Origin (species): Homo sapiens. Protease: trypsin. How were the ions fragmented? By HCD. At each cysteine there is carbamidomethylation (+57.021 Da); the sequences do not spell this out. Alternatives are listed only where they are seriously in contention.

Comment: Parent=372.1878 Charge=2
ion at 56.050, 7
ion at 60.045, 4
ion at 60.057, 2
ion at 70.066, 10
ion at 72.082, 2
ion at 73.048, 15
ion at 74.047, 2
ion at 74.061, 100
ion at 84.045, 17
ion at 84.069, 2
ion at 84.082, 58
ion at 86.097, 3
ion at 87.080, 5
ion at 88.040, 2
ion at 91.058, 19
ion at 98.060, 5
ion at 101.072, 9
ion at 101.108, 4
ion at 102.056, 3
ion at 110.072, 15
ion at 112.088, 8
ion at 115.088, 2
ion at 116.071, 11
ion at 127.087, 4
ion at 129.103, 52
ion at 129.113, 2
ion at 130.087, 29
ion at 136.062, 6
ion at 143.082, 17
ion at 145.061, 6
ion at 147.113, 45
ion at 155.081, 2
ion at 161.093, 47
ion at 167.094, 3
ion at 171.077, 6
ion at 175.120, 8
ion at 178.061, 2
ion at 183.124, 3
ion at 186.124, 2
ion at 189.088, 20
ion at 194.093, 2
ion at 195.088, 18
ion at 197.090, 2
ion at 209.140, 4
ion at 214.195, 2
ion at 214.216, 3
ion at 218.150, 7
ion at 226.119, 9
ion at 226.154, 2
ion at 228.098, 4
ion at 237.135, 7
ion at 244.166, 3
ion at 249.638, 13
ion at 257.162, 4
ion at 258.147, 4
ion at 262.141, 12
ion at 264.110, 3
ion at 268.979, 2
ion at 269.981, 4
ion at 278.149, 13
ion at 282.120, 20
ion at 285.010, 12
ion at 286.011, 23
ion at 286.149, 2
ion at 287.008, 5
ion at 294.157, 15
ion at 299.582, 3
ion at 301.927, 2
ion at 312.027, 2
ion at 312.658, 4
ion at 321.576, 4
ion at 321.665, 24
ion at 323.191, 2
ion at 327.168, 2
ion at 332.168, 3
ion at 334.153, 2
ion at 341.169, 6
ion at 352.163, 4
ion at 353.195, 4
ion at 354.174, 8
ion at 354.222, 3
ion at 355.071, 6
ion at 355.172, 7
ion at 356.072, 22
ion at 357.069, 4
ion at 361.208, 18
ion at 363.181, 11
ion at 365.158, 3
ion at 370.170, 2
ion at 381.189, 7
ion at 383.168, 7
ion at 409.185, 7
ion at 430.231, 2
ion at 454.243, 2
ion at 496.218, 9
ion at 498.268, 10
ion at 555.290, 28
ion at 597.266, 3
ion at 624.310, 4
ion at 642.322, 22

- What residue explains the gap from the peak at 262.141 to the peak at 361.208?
  A gap of 99.067 fits valine (V), residue mass 99.068.

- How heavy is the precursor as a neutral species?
  742.361 Da [(m/z − 1.00728) × 2].

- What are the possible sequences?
  TSGHVDK
Confidence: very strong

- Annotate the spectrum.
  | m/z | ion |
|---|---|
| 74.061 | a1 |
| 84.082 | imm(K-NH3) |
| 129.103 | y1-H2O |
| 161.093 | a2 |
| 147.113 | y1 |
| 130.087 | y1-NH3 |
| 555.290 | y5 |
| 321.665 | y6^2+ |
| 642.322 | y6 |
| 189.088 | b2 |
| 282.120 | internal-SGH |
| 195.088 | internal-GH |
| 361.208 | y3 |
| 294.157 | internal-GHV |
| 110.072 | imm(H) |
| 278.149 | y5^2+ |
| 249.638 | y4^2+ |
| 262.141 | y2 |
| 363.181 | p-H2O^2+ |
| 498.268 | y4 |
| 383.168 | b4 |
| 355.172 | a4 |
| 381.189 | internal-SGHV |
| 409.185 | internal-GHVD |
| 237.135 | internal-HV |
| 145.061 | internal-SG |
| 171.077 | b2-H2O |
| 228.098 | b3-H2O |
| 312.658 | y6-H2O^2+ |
| 352.163 | internal-HVD |
| 101.108 | imm(K) |
| 209.140 | internal-HV-CO |
| 624.310 | y6-H2O |
| 60.045 | imm(S) |
| 264.110 | internal-SGH-H2O |
| 597.266 | b6 |
| 365.158 | b4-H2O |
| 167.094 | internal-GH-CO |
| 72.082 | imm(V) |
| 88.040 | imm(D) |

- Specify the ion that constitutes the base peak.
  That peak, m/z 74.061, is a1: the first residue (T), charge 1+, minus CO.

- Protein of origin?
  Glycine--tRNA ligase (GARS1, P41250), residues 191 to 197.